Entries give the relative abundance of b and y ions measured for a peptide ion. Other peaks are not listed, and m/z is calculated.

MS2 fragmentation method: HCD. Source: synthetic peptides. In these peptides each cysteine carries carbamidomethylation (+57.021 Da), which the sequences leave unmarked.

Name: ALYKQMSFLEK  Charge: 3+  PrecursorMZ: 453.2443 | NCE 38
m/z=147.113 | relInt=100 | id=y1; m/z=185.128 | relInt=52 | id=b2
m/z=268.658 | relInt=1 | id=y4++; m/z=276.155 | relInt=89 | id=y2
m/z=348.192 | relInt=31 | id=b3; m/z=389.239 | relInt=81 | id=y3
m/z=476.287 | relInt=8 | id=b4; m/z=505.771 | relInt=13 | id=y8++
m/z=536.308 | relInt=48 | id=y4; m/z=604.345 | relInt=34 | id=b5
m/z=623.340 | relInt=63 | id=y5; m/z=735.386 | relInt=12 | id=b6
m/z=754.380 | relInt=47 | id=y6; m/z=882.439 | relInt=42 | id=y7
m/z=1010.534 | relInt=11 | id=y8

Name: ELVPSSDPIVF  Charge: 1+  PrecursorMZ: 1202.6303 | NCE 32
m/z=243.134 | relInt=40 | id=b2; m/z=265.155 | relInt=33 | id=y2
m/z=342.202 | relInt=21 | id=b3; m/z=475.292 | relInt=100 | id=y4
m/z=728.346 | relInt=13 | id=b7; m/z=825.399 | relInt=15 | id=b8
m/z=861.435 | relInt=99 | id=y8; m/z=938.483 | relInt=21 | id=b9
m/z=960.504 | relInt=9 | id=y9; m/z=1037.551 | relInt=11 | id=b10

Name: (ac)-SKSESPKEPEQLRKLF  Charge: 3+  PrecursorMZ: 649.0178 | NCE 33
m/z=166.086 | relInt=12 | id=y1; m/z=258.145 | relInt=10 | id=b2
m/z=279.170 | relInt=5 | id=y2; m/z=345.177 | relInt=13 | id=b3
m/z=393.703 | relInt=3 | id=b7++; m/z=402.758 | relInt=4 | id=y6++
m/z=407.265 | relInt=5 | id=y3; m/z=458.225 | relInt=9 | id=b8++
m/z=467.279 | relInt=2 | id=y7++; m/z=474.219 | relInt=7 | id=b4
m/z=515.806 | relInt=55 | id=y8++; m/z=561.251 | relInt=10 | id=b5
m/z=563.366 | relInt=7 | id=y4; m/z=571.272 | relInt=4 | id=b10++
m/z=580.327 | relInt=4 | id=y9++; m/z=644.375 | relInt=7 | id=y10++
m/z=658.304 | relInt=23 | id=b6; m/z=676.450 | relInt=13 | id=y5
m/z=692.901 | relInt=40 | id=y11++; m/z=736.417 | relInt=27 | id=y12++
m/z=800.938 | relInt=10 | id=y13++; m/z=804.509 | relInt=20 | id=y6
m/z=833.942 | relInt=6 | id=b14++; m/z=844.454 | relInt=50 | id=y14++
m/z=890.484 | relInt=3 | id=b15++; m/z=908.502 | relInt=5 | id=y15++
m/z=915.442 | relInt=9 | id=b8; m/z=933.552 | relInt=14 | id=y7
m/z=1030.604 | relInt=100 | id=y8; m/z=1159.647 | relInt=18 | id=y9
m/z=1287.742 | relInt=3 | id=y10; m/z=1384.795 | relInt=3 | id=y11

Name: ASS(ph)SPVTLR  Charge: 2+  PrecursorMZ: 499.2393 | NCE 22
m/z=159.076 | relInt=26 | id=b2; m/z=175.119 | relInt=12 | id=y1
m/z=288.203 | relInt=7 | id=y2; m/z=293.190 | relInt=30 | id=y5++
m/z=326.075 | relInt=10 | id=b3; m/z=336.706 | relInt=3 | id=y6++
m/z=389.251 | relInt=22 | id=y3; m/z=413.107 | relInt=2 | id=b4
m/z=420.205 | relInt=4 | id=y7++; m/z=463.721 | relInt=16 | id=y8++
m/z=488.319 | relInt=10 | id=y4; m/z=585.372 | relInt=100 | id=y5
m/z=609.228 | relInt=6 | id=b6; m/z=672.404 | relInt=26 | id=y6
m/z=839.402 | relInt=30 | id=y7; m/z=926.434 | relInt=3 | id=y8

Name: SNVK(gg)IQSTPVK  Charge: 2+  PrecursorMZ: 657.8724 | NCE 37
m/z=147.113 | relInt=23 | id=y1; m/z=202.082 | relInt=100 | id=b2
m/z=246.181 | relInt=9 | id=y2; m/z=301.151 | relInt=11 | id=b3
m/z=343.234 | relInt=76 | id=y3; m/z=444.282 | relInt=16 | id=y4
m/z=507.801 | relInt=5 | id=y8++; m/z=531.314 | relInt=24 | id=y5
m/z=543.289 | relInt=5 | id=b4; m/z=557.335 | relInt=4 | id=y9++
m/z=656.373 | relInt=2 | id=b5; m/z=659.372 | relInt=36 | id=y6
m/z=772.456 | relInt=72 | id=y7; m/z=1014.594 | relInt=36 | id=y8
m/z=1113.663 | relInt=10 | id=y9

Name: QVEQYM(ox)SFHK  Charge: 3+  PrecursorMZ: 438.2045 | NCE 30
m/z=147.113 | relInt=54 | id=y1; m/z=228.134 | relInt=6 | id=b2
m/z=284.172 | relInt=54 | id=y2; m/z=333.157 | relInt=9 | id=y5++
m/z=357.177 | relInt=14 | id=b3; m/z=414.689 | relInt=43 | id=y6++
m/z=431.240 | relInt=21 | id=y3; m/z=478.718 | relInt=8 | id=y7++
m/z=485.235 | relInt=6 | id=b4; m/z=518.272 | relInt=100 | id=y4
m/z=543.240 | relInt=42 | id=y8++; m/z=648.299 | relInt=7 | id=b5
m/z=665.308 | relInt=64 | id=y5; m/z=828.371 | relInt=37 | id=y6

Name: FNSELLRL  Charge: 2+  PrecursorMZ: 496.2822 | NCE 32
m/z=132.102 | relInt=10 | id=y1; m/z=262.119 | relInt=24 | id=b2
m/z=288.203 | relInt=12 | id=y2; m/z=349.151 | relInt=5 | id=b3
m/z=401.287 | relInt=24 | id=y3; m/z=514.371 | relInt=43 | id=y4
m/z=643.414 | relInt=21 | id=y5; m/z=730.446 | relInt=100 | id=y6
m/z=844.489 | relInt=45 | id=y7; m/z=860.462 | relInt=3 | id=b7

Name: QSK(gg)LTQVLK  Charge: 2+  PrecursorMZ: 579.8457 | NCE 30
m/z=147.113 | relInt=83 | id=y1; m/z=216.098 | relInt=8 | id=b2
m/z=260.197 | relInt=77 | id=y2; m/z=359.265 | relInt=27 | id=y3
m/z=450.251 | relInt=6 | id=b7++; m/z=458.236 | relInt=8 | id=b3
m/z=472.300 | relInt=18 | id=y7++; m/z=487.324 | relInt=27 | id=y4
m/z=515.816 | relInt=14 | id=y8++; m/z=588.372 | relInt=100 | id=y5
m/z=672.367 | relInt=3 | id=b5; m/z=701.456 | relInt=74 | id=y6
m/z=800.426 | relInt=4 | id=b6; m/z=899.495 | relInt=6 | id=b7
m/z=943.594 | relInt=20 | id=y7; m/z=1012.579 | relInt=5 | id=b8
m/z=1030.625 | relInt=13 | id=y8

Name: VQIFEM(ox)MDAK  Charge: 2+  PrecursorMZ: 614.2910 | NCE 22
m/z=147.113 | relInt=3 | id=y1; m/z=218.150 | relInt=6 | id=y2
m/z=228.134 | relInt=87 | id=b2; m/z=333.177 | relInt=2 | id=y3
m/z=341.218 | relInt=21 | id=b3; m/z=444.186 | relInt=1 | id=y7++
m/z=464.217 | relInt=2 | id=y4; m/z=488.287 | relInt=3 | id=b4
m/z=500.728 | relInt=6 | id=y8++; m/z=564.757 | relInt=13 | id=y9++
m/z=611.253 | relInt=5 | id=y5; m/z=617.329 | relInt=1 | id=b5
m/z=740.295 | relInt=14 | id=y6; m/z=887.364 | relInt=55 | id=y7
m/z=1000.448 | relInt=100 | id=y8; m/z=1010.432 | relInt=3 | id=b8
m/z=1081.469 | relInt=2 | id=b9; m/z=1128.506 | relInt=2 | id=y9

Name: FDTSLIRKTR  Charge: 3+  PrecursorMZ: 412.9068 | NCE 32
m/z=175.119 | relInt=15 | id=y1; m/z=263.103 | relInt=7 | id=b2
m/z=276.167 | relInt=2 | id=y2; m/z=280.685 | relInt=1 | id=y4++
m/z=337.227 | relInt=3 | id=y5++; m/z=393.769 | relInt=4 | id=y6++
m/z=404.262 | relInt=6 | id=y3; m/z=437.285 | relInt=17 | id=y7++
m/z=487.809 | relInt=95 | id=y8++; m/z=545.322 | relInt=100 | id=y9++

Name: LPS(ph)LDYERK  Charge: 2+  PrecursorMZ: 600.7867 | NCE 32
m/z=147.113 | relInt=12 | id=y1; m/z=211.144 | relInt=56 | id=b2
m/z=303.214 | relInt=35 | id=y2; m/z=355.677 | relInt=11 | id=y5++
m/z=378.142 | relInt=21 | id=b3; m/z=412.219 | relInt=7 | id=y6++
m/z=432.257 | relInt=16 | id=y3; m/z=527.734 | relInt=7 | id=b8++
m/z=544.245 | relInt=47 | id=y8++; m/z=595.320 | relInt=100 | id=y4
m/z=606.253 | relInt=18 | id=b5; m/z=710.347 | relInt=100 | id=y5
m/z=823.431 | relInt=90 | id=y6; m/z=1087.482 | relInt=3 | id=y8

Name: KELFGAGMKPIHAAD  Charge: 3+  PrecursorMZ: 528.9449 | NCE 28
m/z=134.045 | relInt=17 | id=y1; m/z=205.082 | relInt=30 | id=y2
m/z=258.145 | relInt=10 | id=b2; m/z=276.119 | relInt=23 | id=y3
m/z=312.161 | relInt=10 | id=y6++; m/z=371.229 | relInt=10 | id=b3
m/z=376.208 | relInt=7 | id=y7++; m/z=413.178 | relInt=27 | id=y4
m/z=441.729 | relInt=7 | id=y8++; m/z=470.239 | relInt=13 | id=y9++
m/z=505.758 | relInt=13 | id=y10++; m/z=518.297 | relInt=10 | id=b4
m/z=534.269 | relInt=20 | id=y11++; m/z=575.319 | relInt=10 | id=b5
m/z=586.828 | relInt=53 | id=b11++; m/z=607.803 | relInt=43 | id=y12++
m/z=623.315 | relInt=77 | id=y6; m/z=646.356 | relInt=17 | id=b6
m/z=655.358 | relInt=100 | id=b12++; m/z=664.345 | relInt=80 | id=y13++
m/z=690.876 | relInt=30 | id=b13++; m/z=703.377 | relInt=20 | id=b7
m/z=728.866 | relInt=97 | id=y14++; m/z=751.410 | relInt=13 | id=y7
m/z=834.418 | relInt=30 | id=b8; m/z=882.450 | relInt=3 | id=y8
m/z=939.472 | relInt=13 | id=y9; m/z=962.513 | relInt=3 | id=b9
m/z=1067.530 | relInt=7 | id=y11

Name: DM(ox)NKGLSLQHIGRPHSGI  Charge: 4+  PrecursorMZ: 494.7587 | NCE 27
m/z=132.102 | relInt=16 | id=y1; m/z=189.123 | relInt=8 | id=y2
m/z=263.070 | relInt=8 | id=b2; m/z=276.155 | relInt=8 | id=y3
m/z=338.160 | relInt=4 | id=b6++; m/z=362.198 | relInt=8 | id=y7++
m/z=381.676 | relInt=8 | id=b7++; m/z=405.563 | relInt=12 | id=y11+++
m/z=418.741 | relInt=12 | id=y8++; m/z=434.574 | relInt=36 | id=y12+++
m/z=472.269 | relInt=8 | id=y13+++; m/z=487.270 | relInt=60 | id=y9++
m/z=491.276 | relInt=12 | id=y14+++; m/z=510.267 | relInt=4 | id=y5
m/z=533.974 | relInt=8 | id=y15+++; m/z=551.299 | relInt=32 | id=y10++
m/z=562.229 | relInt=24 | id=b5; m/z=567.627 | relInt=24 | id=b15+++
m/z=570.777 | relInt=8 | id=b10++; m/z=571.988 | relInt=48 | id=y16+++
m/z=596.637 | relInt=12 | id=b16+++; m/z=607.841 | relInt=36 | id=y11++
m/z=615.644 | relInt=52 | id=b17+++; m/z=621.000 | relInt=12 | id=y17+++
m/z=651.357 | relInt=100 | id=y12++; m/z=675.313 | relInt=16 | id=b6
m/z=707.899 | relInt=4 | id=y13++; m/z=723.390 | relInt=20 | id=y7
m/z=736.410 | relInt=12 | id=y14++; m/z=762.345 | relInt=12 | id=b7
m/z=836.474 | relInt=8 | id=y8

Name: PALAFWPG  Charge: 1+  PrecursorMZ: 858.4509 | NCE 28
m/z=169.097 | relInt=2 | id=b2; m/z=173.092 | relInt=6 | id=y2
m/z=282.181 | relInt=8 | id=b3; m/z=353.218 | relInt=12 | id=b4
m/z=359.171 | relInt=12 | id=y3; m/z=500.287 | relInt=35 | id=b5
m/z=506.240 | relInt=3 | id=y4; m/z=686.366 | relInt=100 | id=b6
m/z=783.419 | relInt=4 | id=b7